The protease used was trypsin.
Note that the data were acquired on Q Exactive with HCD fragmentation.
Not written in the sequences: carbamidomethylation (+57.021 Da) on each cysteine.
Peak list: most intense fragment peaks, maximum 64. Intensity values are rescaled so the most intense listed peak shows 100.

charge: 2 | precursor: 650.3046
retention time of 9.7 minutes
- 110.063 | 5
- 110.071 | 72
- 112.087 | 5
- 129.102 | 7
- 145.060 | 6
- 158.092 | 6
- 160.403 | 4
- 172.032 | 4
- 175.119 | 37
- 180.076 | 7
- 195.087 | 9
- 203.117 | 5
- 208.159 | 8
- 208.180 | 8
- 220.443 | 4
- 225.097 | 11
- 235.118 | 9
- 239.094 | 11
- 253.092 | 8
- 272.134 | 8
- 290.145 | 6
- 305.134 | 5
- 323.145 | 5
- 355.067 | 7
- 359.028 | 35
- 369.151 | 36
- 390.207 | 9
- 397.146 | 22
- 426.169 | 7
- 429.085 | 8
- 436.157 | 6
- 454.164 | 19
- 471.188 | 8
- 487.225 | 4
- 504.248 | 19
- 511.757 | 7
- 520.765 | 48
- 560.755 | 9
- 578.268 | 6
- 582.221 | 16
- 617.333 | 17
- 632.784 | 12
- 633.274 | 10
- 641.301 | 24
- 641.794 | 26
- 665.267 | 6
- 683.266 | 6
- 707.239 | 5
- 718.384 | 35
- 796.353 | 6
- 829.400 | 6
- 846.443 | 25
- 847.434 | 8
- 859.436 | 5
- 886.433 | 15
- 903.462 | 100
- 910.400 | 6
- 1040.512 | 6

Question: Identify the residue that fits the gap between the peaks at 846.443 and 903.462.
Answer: Peak-to-peak difference 57.019; matches glycine (G), residue mass 57.021.

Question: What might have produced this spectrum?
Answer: SGDHGQTLNTNR (almost certain, 99%)

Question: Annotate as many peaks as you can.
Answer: 903.462: y8, 110.071: imm. H, 520.765: y9(2+), 175.119: y1, 369.151: a4, 718.384: y6, 641.794: p-NH3(2+), 846.443: y7, 641.301: p-H2O(2+), 397.146: b4, 454.164: b5, 504.248: y4, 617.333: y5, 582.221: b6, 886.433: y8-NH3, 225.097: internal DH-CO, 195.087: internal HG, 390.207: y3, 253.092: internal DH, 272.134: y2-NH3, 426.169: a5, 511.757: y9-H2O(2+), 1040.512: y9, 145.060: b2, 436.157: b5-H2O, 578.268: y10(2+), 829.400: y7-NH3, 158.092: y1-NH3, 683.266: b7, 910.400: b9, 665.267: b7-H2O, 796.353: b8, 323.145: internal HGQ, 112.087: imm. R-NH3, 487.225: y4-NH3

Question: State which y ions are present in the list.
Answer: y1, y3, y4, y5, y6, y7, y8, y9 and y10.